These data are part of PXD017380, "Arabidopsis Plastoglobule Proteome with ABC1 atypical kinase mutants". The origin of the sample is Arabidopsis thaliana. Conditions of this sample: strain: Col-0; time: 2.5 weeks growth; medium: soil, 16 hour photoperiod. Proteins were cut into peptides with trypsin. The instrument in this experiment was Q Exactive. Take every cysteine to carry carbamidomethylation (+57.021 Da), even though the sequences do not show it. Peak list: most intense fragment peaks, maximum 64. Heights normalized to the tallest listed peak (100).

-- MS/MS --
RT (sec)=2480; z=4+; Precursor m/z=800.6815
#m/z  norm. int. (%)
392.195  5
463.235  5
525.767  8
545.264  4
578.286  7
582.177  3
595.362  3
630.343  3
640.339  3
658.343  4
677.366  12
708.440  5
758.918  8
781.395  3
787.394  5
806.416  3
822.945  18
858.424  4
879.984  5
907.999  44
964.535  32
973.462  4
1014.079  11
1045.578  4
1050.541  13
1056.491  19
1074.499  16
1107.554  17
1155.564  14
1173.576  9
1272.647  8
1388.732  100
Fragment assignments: 392.195: y3+ | 463.235: y4+ | 677.366: y6+ | 806.416: y7+ | 1050.541: y9+ | 525.767: y9++ | 1107.554: y10+ | 1388.732: y13+ | 758.918: y14++ | 822.945: y16++ | 907.999: y18++ | 964.535: y19++ | 1014.079: y20++ | 545.264: b6+ | 658.343: b7+ | 787.394: b8+ | 858.424: b9+ | 973.462: b10+ | 1074.499: b11+ | 1173.576: b12+ | 1272.647: b13+ | 640.339: b7-H2O+ | 1056.491: b11-H2O+ | 1155.564: b12-H2O+
Interpretation: LADGSTIEADTVVIGIGAKPAIGPFETLAMNK
Reliability: confident, 99%
Modified residues: none
Elemental formula: C142H235N35O46S
Theoretical neutral mass: 3198.6846 Da
Precursor error: +3.8 ppm
Matched intensity: 92%
Cleavages seen: 18 of 31
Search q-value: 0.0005
Observed mass: 3198.697 Da